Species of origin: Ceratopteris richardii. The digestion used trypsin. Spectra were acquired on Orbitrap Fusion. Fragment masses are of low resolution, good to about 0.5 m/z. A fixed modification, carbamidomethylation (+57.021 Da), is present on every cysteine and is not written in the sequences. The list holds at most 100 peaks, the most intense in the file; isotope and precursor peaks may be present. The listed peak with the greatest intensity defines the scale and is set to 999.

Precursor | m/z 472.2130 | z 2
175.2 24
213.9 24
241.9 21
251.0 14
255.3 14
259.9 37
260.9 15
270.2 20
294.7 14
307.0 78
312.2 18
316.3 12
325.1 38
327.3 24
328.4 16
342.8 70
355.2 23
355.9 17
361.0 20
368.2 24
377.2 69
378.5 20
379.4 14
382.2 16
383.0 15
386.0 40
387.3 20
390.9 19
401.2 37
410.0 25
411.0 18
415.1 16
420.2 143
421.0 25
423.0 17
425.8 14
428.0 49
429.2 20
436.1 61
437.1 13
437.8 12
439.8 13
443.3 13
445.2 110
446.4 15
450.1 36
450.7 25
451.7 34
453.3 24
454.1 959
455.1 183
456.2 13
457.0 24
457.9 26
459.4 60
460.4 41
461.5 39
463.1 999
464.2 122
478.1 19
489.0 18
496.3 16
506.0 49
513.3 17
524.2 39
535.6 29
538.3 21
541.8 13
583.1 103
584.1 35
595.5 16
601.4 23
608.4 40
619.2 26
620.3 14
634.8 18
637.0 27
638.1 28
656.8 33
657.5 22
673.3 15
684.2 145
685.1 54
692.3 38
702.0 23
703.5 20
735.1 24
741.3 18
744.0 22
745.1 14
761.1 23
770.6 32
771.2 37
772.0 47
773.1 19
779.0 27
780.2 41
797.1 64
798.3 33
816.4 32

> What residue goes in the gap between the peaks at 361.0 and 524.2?
The gap comes to 163.2. The residue that fits is tyrosine (Y), residue mass 163.1.

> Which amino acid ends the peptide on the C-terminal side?
K (lysine).

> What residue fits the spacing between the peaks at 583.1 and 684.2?
The gap equals 101.1 and corresponds to threonine (T), which has a residue mass of 101.0.

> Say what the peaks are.
m/z 241.9: b3-18
m/z 259.9: b3
m/z 307.0: y2
m/z 361.0: b4
m/z 420.2: y3
m/z 421.0: y3 iso1
m/z 463.1: p-18^2+
m/z 506.0: b5-18
m/z 524.2: b5
m/z 583.1: y4
m/z 584.1: y4 iso1
m/z 684.2: y5
m/z 685.1: y5 iso1
m/z 771.2: y6
m/z 797.1: b7
m/z 798.3: b7 iso1

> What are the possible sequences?
1) DGSTYICK: almost certain, 99%

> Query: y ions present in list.
y2, y3, y4, y5 and y6.